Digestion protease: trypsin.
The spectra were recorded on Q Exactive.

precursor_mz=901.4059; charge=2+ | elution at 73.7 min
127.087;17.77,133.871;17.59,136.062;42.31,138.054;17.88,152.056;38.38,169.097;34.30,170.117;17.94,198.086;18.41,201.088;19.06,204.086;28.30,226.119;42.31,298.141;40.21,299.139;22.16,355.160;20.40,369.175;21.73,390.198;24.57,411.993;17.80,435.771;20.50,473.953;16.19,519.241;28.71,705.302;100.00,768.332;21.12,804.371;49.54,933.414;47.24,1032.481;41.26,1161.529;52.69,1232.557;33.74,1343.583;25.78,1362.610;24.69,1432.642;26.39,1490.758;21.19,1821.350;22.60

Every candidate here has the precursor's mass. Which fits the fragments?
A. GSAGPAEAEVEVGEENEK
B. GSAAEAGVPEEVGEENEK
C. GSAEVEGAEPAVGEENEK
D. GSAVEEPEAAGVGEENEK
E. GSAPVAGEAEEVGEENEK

GSAGPAEAEVEVGEENEK, labeled A. Matched fragment ions of the b and y series: 9 for A, 5 for B, 4 for C, 4 for D and 5 for E.

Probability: 99%
Ion assignments:
169.10 internal PA
198.09 b3-H2O+
201.09 internal AE
226.12 internal AGP
298.14 internal PAE
355.16 internal GPAE
369.18 internal PAEA
390.20 y3+
519.24 y4+
705.30 y6+
804.37 y7+
933.41 y8+
1032.48 y9+
1161.53 y10+
1232.56 y11+
1343.58 y12-H2O+
1432.64 y13+